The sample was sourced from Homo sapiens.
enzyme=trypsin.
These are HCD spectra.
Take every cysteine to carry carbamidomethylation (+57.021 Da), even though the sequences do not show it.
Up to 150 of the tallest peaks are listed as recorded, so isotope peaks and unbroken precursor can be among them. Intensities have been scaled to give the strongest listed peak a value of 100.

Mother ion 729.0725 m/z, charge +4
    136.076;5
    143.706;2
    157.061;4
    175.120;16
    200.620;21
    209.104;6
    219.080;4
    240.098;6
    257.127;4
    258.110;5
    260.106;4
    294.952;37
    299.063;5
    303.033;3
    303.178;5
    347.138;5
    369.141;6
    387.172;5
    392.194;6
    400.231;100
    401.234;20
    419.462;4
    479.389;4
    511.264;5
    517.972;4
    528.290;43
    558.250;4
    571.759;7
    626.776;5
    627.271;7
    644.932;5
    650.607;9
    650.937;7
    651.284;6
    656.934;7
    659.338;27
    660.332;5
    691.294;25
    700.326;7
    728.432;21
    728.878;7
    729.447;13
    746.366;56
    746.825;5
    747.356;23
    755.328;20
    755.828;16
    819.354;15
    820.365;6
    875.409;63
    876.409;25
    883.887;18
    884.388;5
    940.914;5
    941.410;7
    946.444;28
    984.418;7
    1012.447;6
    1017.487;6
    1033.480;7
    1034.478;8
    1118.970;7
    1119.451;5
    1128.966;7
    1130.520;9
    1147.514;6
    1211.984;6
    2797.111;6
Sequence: AHKDTFM(ox)YNQEQQENSAESMQPQR
Estimated confidence: 99%
Modified residues: oxidation on M7
Intensity explained: 69%
Protein: Nuclear receptor subfamily 1 group D member 2 (NR1D2, Q14995)
Position in protein: 260-283
Precursor neutral mass: 2912.261 Da
Order taken from the database: A1-H2, K3-Q10
Peaks accounted for: 136.076 -> imm(Y), 175.120 -> y(1), 200.620 -> y(3) 2+, 209.104 -> b(2), 219.080 -> internal SM, 240.098 -> internal QE-H2O, 257.127 -> internal QQ, 258.110 -> internal QE, 260.106 -> internal MQ, 303.178 -> y(2), 347.138 -> internal SMQ, 400.231 -> y(3), 401.234 -> y(3) isotope, 511.264 -> y(4)-NH3, 528.290 -> y(4), 626.776 -> b(10) 2+, 659.338 -> y(5), 691.294 -> b(11) 2+, 746.366 -> y(6), 755.328 -> b(12) 2+, 755.828 -> b(12) 2+ isotope, 819.354 -> b(13) 2+, 875.409 -> y(7), 876.409 -> y(7) isotope, 883.887 -> b(14) 2+, 884.388 -> b(14) 2+ isotope, 946.444 -> y(8), 984.418 -> b(16) 2+, 1033.480 -> y(9), 1034.478 -> y(9) isotope, 1118.970 -> b(19)-H2O 2+, 1119.451 -> b(19)-NH3 2+, 1147.514 -> y(10)